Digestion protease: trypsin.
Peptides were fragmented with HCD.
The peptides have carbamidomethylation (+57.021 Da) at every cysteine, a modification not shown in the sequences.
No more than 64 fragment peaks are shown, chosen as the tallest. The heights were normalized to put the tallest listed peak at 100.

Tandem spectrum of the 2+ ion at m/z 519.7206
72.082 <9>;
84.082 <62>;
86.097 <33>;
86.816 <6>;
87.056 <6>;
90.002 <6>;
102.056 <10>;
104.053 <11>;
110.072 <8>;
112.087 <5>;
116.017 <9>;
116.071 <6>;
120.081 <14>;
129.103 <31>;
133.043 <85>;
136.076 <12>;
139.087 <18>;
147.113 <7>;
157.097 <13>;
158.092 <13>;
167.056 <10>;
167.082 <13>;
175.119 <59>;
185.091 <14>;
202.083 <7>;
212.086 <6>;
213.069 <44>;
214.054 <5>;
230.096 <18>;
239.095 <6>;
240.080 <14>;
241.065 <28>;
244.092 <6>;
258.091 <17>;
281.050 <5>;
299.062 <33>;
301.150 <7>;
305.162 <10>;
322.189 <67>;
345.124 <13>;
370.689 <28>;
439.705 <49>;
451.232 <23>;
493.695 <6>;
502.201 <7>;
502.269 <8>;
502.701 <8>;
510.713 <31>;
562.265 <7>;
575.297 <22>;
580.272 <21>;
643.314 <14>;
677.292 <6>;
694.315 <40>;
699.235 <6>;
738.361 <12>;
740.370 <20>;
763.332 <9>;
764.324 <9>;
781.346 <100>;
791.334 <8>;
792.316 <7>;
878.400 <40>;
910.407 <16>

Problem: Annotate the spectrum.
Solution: 87.056 [immonium N]; 102.056 [immonium E]; 112.087 [immonium R-NH3]; 120.081 [immonium F]; 133.043 [a1]; 157.097 [internal PS-CO]; 158.092 [y1-NH3]; 167.082 [internal PS-H2O]; 175.119 [y1]; 185.091 [internal PS]; 202.083 [internal SN]; 230.096 [a2]; 240.080 [b2-H2O]; 244.092 [internal NE]; 258.091 [b2]; 305.162 [y2-NH3]; 322.189 [y2]; 345.124 [b3]; 439.705 [y7++]; 451.232 [y3]; 510.713 [precursor-H2O++]; 562.265 [y4-H2O]; 580.272 [y4]; 677.292 [y5-NH3]; 694.315 [y5]; 699.235 [b6-H2O]; 763.332 [y6-H2O]; 764.324 [y6-NH3]; 781.346 [y6]; 878.400 [y7]

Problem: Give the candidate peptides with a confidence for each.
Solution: CPSNEEFR [0.99]

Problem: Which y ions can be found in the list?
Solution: y1, y2, y3, y4, y5, y6 and y7.

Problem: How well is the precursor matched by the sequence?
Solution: Compared with the calculated m/z (519.7191), the error amounts to +2.9 ppm.

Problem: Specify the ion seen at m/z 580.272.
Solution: Identity of m/z 580.272: y4 - the last 4 residues (EEFR), charge 1+.